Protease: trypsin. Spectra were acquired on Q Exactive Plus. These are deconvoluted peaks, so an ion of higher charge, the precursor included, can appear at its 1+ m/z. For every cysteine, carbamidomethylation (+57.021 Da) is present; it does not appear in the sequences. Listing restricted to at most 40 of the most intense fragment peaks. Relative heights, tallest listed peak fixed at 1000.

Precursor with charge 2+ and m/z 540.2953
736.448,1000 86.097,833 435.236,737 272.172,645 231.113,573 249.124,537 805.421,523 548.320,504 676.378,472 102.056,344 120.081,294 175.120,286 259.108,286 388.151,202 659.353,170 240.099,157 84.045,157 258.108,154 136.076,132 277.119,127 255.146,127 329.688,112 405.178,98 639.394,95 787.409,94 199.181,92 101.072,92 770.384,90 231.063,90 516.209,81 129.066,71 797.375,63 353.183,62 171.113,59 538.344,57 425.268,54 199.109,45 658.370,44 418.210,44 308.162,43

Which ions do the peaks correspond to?
ion	m/z
y1 +R	175.12
y3 +HI	425.27
y4 +I	538.34
y5 +T	639.39
y6 +P	736.45
b2 +DD	231.06
imm L/I	86.10

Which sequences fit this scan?
DDIPTIHIR [almost certain]

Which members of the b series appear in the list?
b2.